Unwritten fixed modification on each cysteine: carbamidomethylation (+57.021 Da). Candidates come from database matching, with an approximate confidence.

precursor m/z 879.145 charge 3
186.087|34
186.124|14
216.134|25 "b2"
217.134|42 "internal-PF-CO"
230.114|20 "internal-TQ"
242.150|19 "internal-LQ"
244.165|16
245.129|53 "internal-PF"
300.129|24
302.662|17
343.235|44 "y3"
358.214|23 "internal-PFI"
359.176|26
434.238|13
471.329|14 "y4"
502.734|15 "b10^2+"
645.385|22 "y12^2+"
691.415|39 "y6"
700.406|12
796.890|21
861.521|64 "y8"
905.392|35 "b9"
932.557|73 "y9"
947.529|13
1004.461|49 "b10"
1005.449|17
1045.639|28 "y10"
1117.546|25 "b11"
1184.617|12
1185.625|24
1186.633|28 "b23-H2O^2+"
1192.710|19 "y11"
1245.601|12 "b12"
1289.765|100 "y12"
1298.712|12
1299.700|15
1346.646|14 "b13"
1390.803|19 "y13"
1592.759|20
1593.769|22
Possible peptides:
- SKTQSSDGNVLQTPFIAGIGYKPVK | very strong
Formula: C118H191N31O37; Monoisotopic mass: 2634.4017 Da; Share of listed intensity explained: 71%; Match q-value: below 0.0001; Neutral mass: 2634.413 Da; Residues the ladder does not order: S1-K2, T3-N9, G18-I19, G20-Y21, P23-K25

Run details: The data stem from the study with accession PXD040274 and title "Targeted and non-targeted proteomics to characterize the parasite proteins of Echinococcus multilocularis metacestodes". Taxon: Echinococcus multilocularis. Sample details: material: metacestode vesicle tissue; method: nanoLC C18, Q Exactive, data-dependent label-free. Digest: trypsin. Fragmented by HCD.